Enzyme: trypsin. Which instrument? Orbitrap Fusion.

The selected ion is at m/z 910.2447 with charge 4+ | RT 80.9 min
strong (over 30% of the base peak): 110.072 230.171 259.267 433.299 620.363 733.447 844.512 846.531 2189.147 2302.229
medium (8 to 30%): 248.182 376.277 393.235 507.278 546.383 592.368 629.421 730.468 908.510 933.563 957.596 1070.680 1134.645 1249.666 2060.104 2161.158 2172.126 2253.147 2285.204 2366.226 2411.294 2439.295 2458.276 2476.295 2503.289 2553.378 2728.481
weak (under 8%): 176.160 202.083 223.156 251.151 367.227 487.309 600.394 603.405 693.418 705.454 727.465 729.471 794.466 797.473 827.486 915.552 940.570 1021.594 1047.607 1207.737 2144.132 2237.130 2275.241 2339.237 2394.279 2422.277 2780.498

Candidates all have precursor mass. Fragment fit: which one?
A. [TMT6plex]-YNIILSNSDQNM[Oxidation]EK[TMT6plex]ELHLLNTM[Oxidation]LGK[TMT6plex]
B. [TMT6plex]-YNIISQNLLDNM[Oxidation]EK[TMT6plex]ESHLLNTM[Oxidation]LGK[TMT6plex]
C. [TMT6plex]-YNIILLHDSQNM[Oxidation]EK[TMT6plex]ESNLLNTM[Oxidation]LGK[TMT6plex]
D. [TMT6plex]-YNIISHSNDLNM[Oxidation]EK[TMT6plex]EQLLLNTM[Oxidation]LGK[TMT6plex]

Answer: A
Matches among the b and y ions: 16 for A, 11 for B, 12 for C and 11 for D.

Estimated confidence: almost certain
Assigned peaks: 110.07 [imm. H], 230.17 [cleaved tag], 376.28 [y(1)], 393.24 [b(1)], 433.30 [y(2)], 507.28 [b(2)], 546.38 [y(3)], 592.37 [a(3)], 600.39 [int(K[TMT6plex]EL)], 620.36 [b(3)], 629.42 [y(4)-CH4SO], 693.42 [y(4)], 705.45 [a(4)], 730.47 [y(5)-CH4SO], 733.45 [b(4)], 794.47 [y(5)], 844.51 [y(6)-CH4SO], 846.53 [b(5)], 908.51 [y(6)], 915.55 [b(6)-H2O], 933.56 [b(6)], 957.60 [y(7)-CH4SO], 1021.59 [y(7)], 1047.61 [b(7)], 1070.68 [y(8)-CH4SO], 1134.65 [b(8)], 1207.74 [y(9)-CH4SO], 1249.67 [b(9)], 2237.13 [b(15)-NH3], 2553.38 [b(18)-CH4SO], 2780.50 [b(20)-CH4SO]